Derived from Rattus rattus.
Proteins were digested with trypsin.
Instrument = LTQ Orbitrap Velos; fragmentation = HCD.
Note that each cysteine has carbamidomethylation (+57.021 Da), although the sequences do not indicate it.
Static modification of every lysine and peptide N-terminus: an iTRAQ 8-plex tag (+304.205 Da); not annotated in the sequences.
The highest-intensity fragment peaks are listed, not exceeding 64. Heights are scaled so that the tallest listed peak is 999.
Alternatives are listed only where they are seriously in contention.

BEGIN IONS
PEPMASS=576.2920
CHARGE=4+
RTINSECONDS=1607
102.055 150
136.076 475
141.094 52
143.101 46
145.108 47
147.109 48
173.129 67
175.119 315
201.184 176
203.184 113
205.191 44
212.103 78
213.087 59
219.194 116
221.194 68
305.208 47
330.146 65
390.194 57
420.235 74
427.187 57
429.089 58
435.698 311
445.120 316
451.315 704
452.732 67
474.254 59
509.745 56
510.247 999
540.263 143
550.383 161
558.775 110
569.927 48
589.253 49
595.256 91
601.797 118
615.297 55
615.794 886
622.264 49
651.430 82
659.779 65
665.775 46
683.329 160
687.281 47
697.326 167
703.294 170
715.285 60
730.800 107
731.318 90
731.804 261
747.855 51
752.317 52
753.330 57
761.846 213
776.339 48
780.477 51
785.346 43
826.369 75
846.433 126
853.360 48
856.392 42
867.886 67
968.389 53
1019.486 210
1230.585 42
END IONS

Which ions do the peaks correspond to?
immonium E = 102.06 | immonium Y = 136.08 | int PN = 212.10 | int DP = 213.09 | whole tag = 305.21 | y(1) = 451.32 | b(5)++ = 452.73 | b(6)++ = 510.25 | y(2) = 550.38 | b(7)++ = 558.78 | b(8)++ = 615.79 | y(3) = 651.43 | b(9)++ = 697.33 | b(10)-NH3++ = 753.33 | b(10)++ = 761.85 | y(4) = 780.48 | b(11)++ = 826.37 | b(12)-H2O++ = 867.89 | b(6) = 1019.49 | b(8) = 1230.59

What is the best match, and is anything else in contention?
GCRPEDPNYEETVK
Probability correct: 0.99